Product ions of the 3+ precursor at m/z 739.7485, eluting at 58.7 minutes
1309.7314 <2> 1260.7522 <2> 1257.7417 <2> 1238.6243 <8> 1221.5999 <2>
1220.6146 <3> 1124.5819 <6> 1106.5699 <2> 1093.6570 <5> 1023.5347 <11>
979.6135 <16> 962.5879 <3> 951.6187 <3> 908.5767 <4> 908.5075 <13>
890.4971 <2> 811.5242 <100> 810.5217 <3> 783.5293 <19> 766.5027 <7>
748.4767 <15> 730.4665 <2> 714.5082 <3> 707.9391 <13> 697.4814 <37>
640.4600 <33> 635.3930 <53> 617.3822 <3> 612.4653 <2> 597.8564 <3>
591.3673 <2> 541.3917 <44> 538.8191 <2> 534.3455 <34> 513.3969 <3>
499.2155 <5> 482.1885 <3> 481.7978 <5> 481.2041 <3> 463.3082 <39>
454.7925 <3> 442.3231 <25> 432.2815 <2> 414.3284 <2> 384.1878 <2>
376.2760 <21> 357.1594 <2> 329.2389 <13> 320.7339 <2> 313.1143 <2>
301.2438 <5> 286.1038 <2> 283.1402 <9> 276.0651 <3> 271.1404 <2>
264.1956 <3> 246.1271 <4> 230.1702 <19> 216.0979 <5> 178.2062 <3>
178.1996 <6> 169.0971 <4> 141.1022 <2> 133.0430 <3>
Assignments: y1 376.2760 | y2 463.3082 | y3 534.3455 | y4 635.3930 | y5 748.4767 | y6 908.5075 | y7 1023.5347 | y8 1124.5819 | y9 1238.6243 | b1 329.2389 | b2 442.3231 | b3 541.3917 | b4 640.4600 | b5 697.4814 | b6 811.5242 | b7 908.5767 | b8 979.6135 | b9 1093.6570 | b11 1309.7314 | y4-H2O 617.3822 | y5-H2O 730.4665 | y6-H2O 890.4971 | y8-H2O 1106.5699 | y9-H2O 1220.6146 | y9-NH3 1221.5999 | b8-NH3 962.5879 | a1 301.2438 | a2 414.3284 | a3 513.3969 | a4 612.4653 | a6 783.5293 | a8 951.6187 | PA-CO internal 141.1022 | PA internal 169.0971 | NT internal 216.0979 | VGN internal 271.1404 | N(deam)C(cam) internal 276.0651 | NPA internal 283.1402 | PANT internal 384.1878 | PANTN(deam) internal 499.2155 | imm C(cam) 133.0430 | tag ion 230.1702
First choice: (tmt)-VIVVGNPANTN(deam)C(cam)LTASK(tmt) - 0.99
Precursor error: -0.2 ppm
Intensity explained: 89%
Backbone bonds with an ion: 16 of 16
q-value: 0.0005
Source protein: Malate dehydrogenase, cytoplasmic (Mdh1, P14152)
Residues: 126-142
Observed mass: 2216.224 Da

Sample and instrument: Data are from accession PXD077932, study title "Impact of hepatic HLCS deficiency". Organism: Mus musculus. Conditions of this sample: run type: fraction series; material: liver; genotype: Hlcs floxed; time: 24 h fasted; tmt mix: eGFP-injected control and iCre-injected Hlcs liver knockout; fraction: 10. Protease for the digest: trypsin. MS2 spectra: HCD, acquired on Orbitrap Fusion Lumos.